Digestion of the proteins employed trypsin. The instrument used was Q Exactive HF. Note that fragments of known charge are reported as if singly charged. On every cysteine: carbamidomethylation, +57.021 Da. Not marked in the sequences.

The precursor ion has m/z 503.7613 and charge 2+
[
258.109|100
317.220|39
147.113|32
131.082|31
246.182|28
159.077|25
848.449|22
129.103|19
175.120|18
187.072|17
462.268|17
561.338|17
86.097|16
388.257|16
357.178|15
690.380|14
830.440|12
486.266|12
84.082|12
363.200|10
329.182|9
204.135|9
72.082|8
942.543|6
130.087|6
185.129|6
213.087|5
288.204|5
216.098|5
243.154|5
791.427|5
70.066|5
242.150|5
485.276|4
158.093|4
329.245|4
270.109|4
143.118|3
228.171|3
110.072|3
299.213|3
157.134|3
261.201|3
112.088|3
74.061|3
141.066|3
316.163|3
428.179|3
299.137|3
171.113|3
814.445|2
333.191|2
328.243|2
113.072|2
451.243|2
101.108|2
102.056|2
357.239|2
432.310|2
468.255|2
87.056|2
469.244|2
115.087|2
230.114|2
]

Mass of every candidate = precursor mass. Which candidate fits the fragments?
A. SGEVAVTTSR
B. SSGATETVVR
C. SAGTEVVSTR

SAGTEVVSTR, listed as C. For the b and y ions, the match counts are 2 for A, 1 for B and 9 for C.

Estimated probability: 0.99
Explained peaks: {"immonium V": 72.082, "immonium T": 74.061, "immonium E": 102.056, "immonium R-NH3": 112.088, "a2": 131.082, "b2-H2O": 141.066, "y1-NH3": 158.093, "b2": 159.077, "y1": 175.120, "b3": 216.098, "internal-AGT": 230.114, "b4-H2O": 299.137, "y3": 363.200, "b5-H2O": 428.179, "y9-H2O(2+)": 451.243, "y4": 462.268, "y5": 561.338, "y6": 690.380, "y7": 791.427, "y8-H2O": 830.440, "y8": 848.449}